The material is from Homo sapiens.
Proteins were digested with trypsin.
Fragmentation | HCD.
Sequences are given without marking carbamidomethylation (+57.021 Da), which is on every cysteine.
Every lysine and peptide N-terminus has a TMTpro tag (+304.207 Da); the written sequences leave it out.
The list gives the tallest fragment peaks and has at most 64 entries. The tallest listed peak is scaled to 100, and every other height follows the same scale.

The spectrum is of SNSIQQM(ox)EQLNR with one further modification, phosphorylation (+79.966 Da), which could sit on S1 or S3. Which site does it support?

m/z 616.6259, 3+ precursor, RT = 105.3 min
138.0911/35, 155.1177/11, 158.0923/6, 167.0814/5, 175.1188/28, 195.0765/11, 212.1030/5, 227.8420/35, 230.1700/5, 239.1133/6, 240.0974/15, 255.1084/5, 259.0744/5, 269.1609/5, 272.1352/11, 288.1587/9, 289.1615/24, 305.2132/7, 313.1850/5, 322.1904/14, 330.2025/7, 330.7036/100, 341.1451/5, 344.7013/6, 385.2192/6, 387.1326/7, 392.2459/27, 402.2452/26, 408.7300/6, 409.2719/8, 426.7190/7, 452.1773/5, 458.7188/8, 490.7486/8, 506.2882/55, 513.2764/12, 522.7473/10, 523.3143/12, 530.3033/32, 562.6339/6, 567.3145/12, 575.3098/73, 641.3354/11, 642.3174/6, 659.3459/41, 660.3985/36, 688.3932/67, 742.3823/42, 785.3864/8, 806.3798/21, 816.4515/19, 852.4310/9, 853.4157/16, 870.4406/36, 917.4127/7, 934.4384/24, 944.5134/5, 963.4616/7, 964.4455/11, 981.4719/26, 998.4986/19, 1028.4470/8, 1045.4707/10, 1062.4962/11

What is seen for b1 at 392.2459 and b2 at 506.2882 fits S3 and does not fit S1. Site = S3; peptide = SNS(ph)IQQM(ox)EQLNR.

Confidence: near certain
Peak assignments: 158.0923 -> y1-NH3, 175.1188 -> y1, 272.1352 -> y2-NH3, 289.1615 -> y2, 305.2132 -> whole tag, 385.2192 -> y3-NH3, 392.2459 -> b1, 402.2452 -> y3, 458.7188 -> y7-H2O++, 506.2882 -> b2, 513.2764 -> y4-NH3, 522.7473 -> y8-H2O++, 530.3033 -> y4, 575.3098 -> b3-H3PO4, 641.3354 -> y5-H2O, 642.3174 -> y5-NH3, 659.3459 -> y5, 688.3932 -> b4-H3PO4, 742.3823 -> y6-CH4SO, 806.3798 -> y6, 816.4515 -> b5-H3PO4, 870.4406 -> y7-CH4SO, 917.4127 -> y7-NH3, 934.4384 -> y7, 944.5134 -> b6-H3PO4, 998.4986 -> y8-CH4SO, 1045.4707 -> y8-NH3, 1062.4962 -> y8